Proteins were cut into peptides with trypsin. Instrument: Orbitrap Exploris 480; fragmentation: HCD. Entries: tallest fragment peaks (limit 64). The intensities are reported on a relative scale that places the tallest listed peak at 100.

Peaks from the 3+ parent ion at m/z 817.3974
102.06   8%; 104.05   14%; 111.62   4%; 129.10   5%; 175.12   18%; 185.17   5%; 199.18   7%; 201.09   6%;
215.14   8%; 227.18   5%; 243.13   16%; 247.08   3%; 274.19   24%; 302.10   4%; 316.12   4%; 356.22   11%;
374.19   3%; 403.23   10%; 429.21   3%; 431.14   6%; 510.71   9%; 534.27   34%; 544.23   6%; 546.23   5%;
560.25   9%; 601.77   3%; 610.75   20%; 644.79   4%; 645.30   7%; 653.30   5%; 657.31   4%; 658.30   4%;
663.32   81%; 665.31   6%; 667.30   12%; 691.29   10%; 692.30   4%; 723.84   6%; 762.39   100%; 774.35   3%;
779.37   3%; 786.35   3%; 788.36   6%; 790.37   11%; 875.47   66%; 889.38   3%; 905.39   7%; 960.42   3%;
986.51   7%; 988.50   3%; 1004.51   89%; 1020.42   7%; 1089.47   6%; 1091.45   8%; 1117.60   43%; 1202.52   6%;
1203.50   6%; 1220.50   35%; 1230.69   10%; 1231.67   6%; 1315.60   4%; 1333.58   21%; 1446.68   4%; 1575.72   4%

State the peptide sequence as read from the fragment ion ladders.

A precursor at m/z 817.3974 with charge 3+ means a neutral mass of 2449.170 Da.

y ladder from the C-terminus, baseline water + proton = 19.018:
y1 175.12: +156.10 = R
y2 274.19: +99.07 = V
y3 403.23: +129.04 = E
y4 534.27: +131.04 = M
y5 663.32: +129.05 = E
y6 762.39: +99.07 = V
y7 875.47: +113.08 = L/I
y8 1004.51: +129.04 = E
y9 1117.60: +113.09 = L/I
y10 1230.69: +113.09 = L/I
What is left from the last y ion to MH+: 1219.49 = an open gap

We read the b series from the N-terminus, starting from a proton (1.007):
b 374.19: +373.18 = an open gap
b 560.25: +186.06 = a gap consistent with W, or A + D, or E + G
b 691.29: +131.04 = M
b 790.37: +99.08 = V
b 905.39: +115.02 = D
b 1020.42: +115.03 = D
b 1091.45: +71.03 = A
b 1220.50: +129.05 = E
b 1333.58: +113.08 = L/I
b 1575.72: +242.14 = a gap consistent with E + L/I, or K + N

So far the sequence reads [gap 373.18][gap 186.06]MVDDAELLELVEMEVR, with masses in place of the unread parts. Any L could be I.

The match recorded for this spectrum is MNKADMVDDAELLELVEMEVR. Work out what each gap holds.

373.18: MNK, 373.178 by calculation
186.06: AD, 186.064 by calculation
Calculated mass 2449.154 Da; observed 2449.170 Da.

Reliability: 99%
Peak labels: [(762.39, "y6"), (1004.51, "y8"), (663.32, "y5"), (875.47, "y7"), (1117.60, "y9"), (1220.50, "b11"), (534.27, "y4"), (274.19, "y2"), (1333.58, "b12"), (610.75, "b11²⁺"), (175.12, "y1"), (243.13, "internal EL"), (104.05, "immonium M"), (667.30, "b12²⁺"), (790.37, "b7"), (356.22, "internal ELL"), (403.23, "y3"), (691.29, "b6"), (1230.69, "y10"), (560.25, "b5"), (510.71, "b9²⁺"), (215.14, "internal EL-CO"), (1091.45, "b10"), (102.06, "immonium E"), (645.30, "y5-H2O"), (199.18, "internal LL-CO"), (905.39, "b8"), (986.51, "y8-H2O"), (1020.42, "b9"), (788.36, "b14²⁺"), (431.14, "internal DDAE"), (201.09, "internal AE"), (723.84, "b13²⁺"), (546.23, "b10²⁺"), (227.18, "internal LL"), (1446.68, "b13"), (1575.72, "b14"), (302.10, "internal DDA"), (658.30, "b12-H2O²⁺"), (316.12, "internal DAE"), (247.08, "internal DM"), (374.19, "b3")]